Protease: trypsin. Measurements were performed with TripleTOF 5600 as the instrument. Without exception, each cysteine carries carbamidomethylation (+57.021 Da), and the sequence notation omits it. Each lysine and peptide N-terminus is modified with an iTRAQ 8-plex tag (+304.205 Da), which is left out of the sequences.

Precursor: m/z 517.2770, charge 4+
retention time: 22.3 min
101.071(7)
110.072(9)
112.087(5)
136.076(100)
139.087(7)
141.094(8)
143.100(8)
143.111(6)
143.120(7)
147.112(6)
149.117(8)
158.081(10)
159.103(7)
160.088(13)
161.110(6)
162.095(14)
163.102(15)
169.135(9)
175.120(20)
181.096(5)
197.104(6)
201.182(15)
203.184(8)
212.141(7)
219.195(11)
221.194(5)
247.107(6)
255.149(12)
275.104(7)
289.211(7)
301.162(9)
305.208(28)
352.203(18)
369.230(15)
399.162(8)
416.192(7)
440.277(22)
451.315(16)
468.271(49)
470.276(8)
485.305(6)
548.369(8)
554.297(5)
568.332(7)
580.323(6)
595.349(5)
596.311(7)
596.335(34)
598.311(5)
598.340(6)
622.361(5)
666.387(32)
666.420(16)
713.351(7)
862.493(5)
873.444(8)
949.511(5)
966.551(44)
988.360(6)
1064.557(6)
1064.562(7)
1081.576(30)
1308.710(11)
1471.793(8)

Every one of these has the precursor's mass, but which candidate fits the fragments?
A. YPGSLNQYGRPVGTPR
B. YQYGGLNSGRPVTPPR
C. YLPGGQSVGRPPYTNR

B
Matched b and y ions per candidate: 4 for A, 8 for B and 2 for C.

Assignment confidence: strong
Peak identities: imm(Y) (136.08), b1 (468.27), y9 (966.55), b2 (596.34), y6 (666.39), a1 (440.28), y1 (175.12), y3-NH3 (352.20), y3 (369.23), y2-NH3 (255.15), int. SGR (301.16), y4 (470.28), b5 (873.44), a2 (568.33), imm(Q) (101.07), y8-NH3 (862.49), y9-NH3 (949.51), imm(R-NH3) (112.09)